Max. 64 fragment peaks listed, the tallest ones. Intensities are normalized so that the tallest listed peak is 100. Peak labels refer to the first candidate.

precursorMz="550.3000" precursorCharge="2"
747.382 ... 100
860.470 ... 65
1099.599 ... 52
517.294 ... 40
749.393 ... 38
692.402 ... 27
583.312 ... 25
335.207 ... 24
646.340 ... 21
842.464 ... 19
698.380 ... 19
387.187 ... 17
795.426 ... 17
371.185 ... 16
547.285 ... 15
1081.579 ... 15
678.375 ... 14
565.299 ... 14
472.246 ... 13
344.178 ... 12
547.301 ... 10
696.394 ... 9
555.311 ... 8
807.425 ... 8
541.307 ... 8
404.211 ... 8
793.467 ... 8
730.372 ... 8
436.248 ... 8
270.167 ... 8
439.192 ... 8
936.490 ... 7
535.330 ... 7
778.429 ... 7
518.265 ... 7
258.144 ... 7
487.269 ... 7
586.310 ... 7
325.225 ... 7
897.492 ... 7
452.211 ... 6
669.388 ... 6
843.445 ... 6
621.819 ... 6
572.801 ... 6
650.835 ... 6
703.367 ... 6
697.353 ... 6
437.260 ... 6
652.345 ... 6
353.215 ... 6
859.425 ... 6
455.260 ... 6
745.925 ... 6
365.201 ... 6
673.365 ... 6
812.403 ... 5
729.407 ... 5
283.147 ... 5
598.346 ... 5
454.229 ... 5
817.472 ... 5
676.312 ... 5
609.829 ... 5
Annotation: 747.382: y6, 860.470: y7, 1099.599: parent, 517.294: y4, 583.312: b5, 335.207: b3-H2O, 646.340: y5, 842.464: y7-H2O, 387.187: y3-NH3, 678.375: b6-H2O, 565.299: b5-H2O, 344.178: int LTE, 696.394: b6, 555.311: a5, 807.425: b7-NH3, 541.307: parent-H2O(2+), 404.211: y3, 730.372: y6-NH3, 436.248: b4-H2O, 258.144: y2-H2O, 325.225: a3, 843.445: y7-NH3, 353.215: b3, 283.147: b5-H2O(2+)
Matches:
1. (-17.03)-QKLTELQEK [99%]
Modified residues: cyclisation to pyroglutamate on the N-terminus; Chemical formula: C48H82N12O17; Calculated monoisotopic mass: 1098.5921 Da; Mass error: -6.0 ppm; Share of listed intensity explained: 58%; Backbone bonds with an ion: 5 of 8

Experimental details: Proteolysis was carried out with trypsin.